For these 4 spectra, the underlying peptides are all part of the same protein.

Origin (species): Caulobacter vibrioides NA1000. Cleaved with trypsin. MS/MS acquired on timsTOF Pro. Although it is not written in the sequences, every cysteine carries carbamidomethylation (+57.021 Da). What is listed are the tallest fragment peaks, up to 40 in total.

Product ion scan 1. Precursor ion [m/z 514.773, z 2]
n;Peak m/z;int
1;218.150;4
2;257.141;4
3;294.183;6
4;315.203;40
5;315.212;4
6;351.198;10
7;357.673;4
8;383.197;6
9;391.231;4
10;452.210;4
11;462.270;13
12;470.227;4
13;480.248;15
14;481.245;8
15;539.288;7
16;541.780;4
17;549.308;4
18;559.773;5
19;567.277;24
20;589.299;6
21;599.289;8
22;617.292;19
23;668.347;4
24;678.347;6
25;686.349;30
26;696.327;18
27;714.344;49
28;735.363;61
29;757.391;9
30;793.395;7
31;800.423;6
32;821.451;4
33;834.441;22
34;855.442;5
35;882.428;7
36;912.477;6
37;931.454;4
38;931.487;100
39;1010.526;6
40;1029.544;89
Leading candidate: PPVGESFPAK
Reliability: confident, 99%
Fragment annotation: 218.15 (y2), 294.18 (b3), 315.20 (y3), 351.20 (b4), 462.27 (y4), 470.23 (int. PVGES), 480.25 (b5), 549.31 (y5), 567.28 (b6), 617.29 (int. PVGESF), 678.35 (y6), 686.35 (a7), 696.33 (b7-H2O), 714.34 (b7), 735.36 (y7), 793.40 (b8-H2O), 834.44 (y8), 882.43 (b9), 931.49 (y9)

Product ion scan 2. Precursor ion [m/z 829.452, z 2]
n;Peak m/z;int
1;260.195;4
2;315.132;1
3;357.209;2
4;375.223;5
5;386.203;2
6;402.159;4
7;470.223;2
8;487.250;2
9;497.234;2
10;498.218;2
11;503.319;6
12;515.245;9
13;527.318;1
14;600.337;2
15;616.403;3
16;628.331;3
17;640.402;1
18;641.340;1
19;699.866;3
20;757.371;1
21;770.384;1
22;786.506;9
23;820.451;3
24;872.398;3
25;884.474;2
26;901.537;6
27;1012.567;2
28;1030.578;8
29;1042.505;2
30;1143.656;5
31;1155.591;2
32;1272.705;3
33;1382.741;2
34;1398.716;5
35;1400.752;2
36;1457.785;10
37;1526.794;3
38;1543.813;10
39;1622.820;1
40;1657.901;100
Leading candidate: ISGQEIEDGLIKDIK
Reliability: confident, 99%
Fragment annotation: 260.20 (y2), 315.13 (int. GQE), 357.21 (y3-H2O), 375.22 (y3), 386.20 (b4), 402.16 (int. SGQE), 487.25 (a5), 497.23 (b5-H2O), 498.22 (b5-NH3), 503.32 (y4), 515.25 (b5), 600.34 (a6), 616.40 (y5), 628.33 (b6), 699.87 (b13 2+), 757.37 (b7), 786.51 (y7), 820.45 (p-H2O 2+), 872.40 (b8), 901.54 (y8), 1012.57 (y9-H2O), 1030.58 (y9), 1042.51 (b10), 1143.66 (y10), 1155.59 (b11), 1272.71 (y11), 1382.74 (y12-H2O), 1398.72 (b13), 1400.75 (y12), 1457.79 (y13), 1526.79 (y14-H2O), 1657.90 (p)

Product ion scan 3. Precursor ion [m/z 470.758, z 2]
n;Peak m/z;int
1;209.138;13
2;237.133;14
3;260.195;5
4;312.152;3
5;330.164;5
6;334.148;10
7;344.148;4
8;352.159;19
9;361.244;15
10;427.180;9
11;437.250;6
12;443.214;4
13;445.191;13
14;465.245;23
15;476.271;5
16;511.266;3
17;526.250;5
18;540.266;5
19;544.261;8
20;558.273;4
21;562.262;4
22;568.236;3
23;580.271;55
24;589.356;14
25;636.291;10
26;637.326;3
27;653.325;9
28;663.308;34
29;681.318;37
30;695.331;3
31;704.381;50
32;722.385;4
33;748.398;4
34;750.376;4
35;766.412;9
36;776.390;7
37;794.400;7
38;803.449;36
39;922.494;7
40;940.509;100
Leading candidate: HVDLDTLK
Reliability: confident, 99%
Fragment annotation: 209.14 (a2), 237.13 (b2), 260.20 (y2), 312.15 (int. LDT-H2O), 330.16 (int. LDT), 334.15 (b3-H2O), 352.16 (b3), 361.24 (y3), 437.25 (a4), 443.21 (int. VDLD), 445.19 (int. DLDT), 465.25 (b4), 476.27 (y4), 562.26 (b5-H2O), 580.27 (b5), 589.36 (y5), 653.33 (a6), 663.31 (b6-H2O), 681.32 (b6), 704.38 (y6), 766.41 (a7), 776.39 (b7-H2O), 794.40 (b7), 803.45 (y7), 940.51 (p)

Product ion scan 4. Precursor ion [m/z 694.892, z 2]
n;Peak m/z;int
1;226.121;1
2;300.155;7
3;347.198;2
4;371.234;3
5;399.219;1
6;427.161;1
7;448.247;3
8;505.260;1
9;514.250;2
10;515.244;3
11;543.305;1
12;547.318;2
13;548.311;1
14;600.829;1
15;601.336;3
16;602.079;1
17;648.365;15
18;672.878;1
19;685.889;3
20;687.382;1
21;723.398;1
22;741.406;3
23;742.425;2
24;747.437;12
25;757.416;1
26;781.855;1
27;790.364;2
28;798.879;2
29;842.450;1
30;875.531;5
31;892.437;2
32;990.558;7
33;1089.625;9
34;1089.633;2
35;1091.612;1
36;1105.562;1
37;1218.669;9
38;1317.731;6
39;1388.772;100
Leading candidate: AVEVDKVTVTATR
Reliability: confident, 99%
Fragment annotation: 300.16 (b3), 347.20 (y3), 399.22 (b4), 448.25 (y4), 514.25 (b5), 547.32 (y5), 548.31 (b11-H2O 2+), 600.83 (y11-H2O 2+), 601.34 (y11-NH3 2+), 648.37 (y6), 685.89 (p-H2O 2+), 723.40 (b7-H2O), 741.41 (b7), 747.44 (y7), 842.45 (b8), 875.53 (y8), 990.56 (y9), 1089.63 (y10), 1218.67 (y11), 1317.73 (y12), 1388.77 (p)

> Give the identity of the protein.
TonB-dependent outer membrane channel HutA (hutA, A0A0H3CA06).

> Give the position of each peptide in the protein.
AVEVDKVTVTATR (33-45), ISGQEIEDGLIKDIK (60-74), HVDLDTLK (142-149), PPVGESFPAK (404-413).

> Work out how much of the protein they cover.
6% (46 of 733 residues).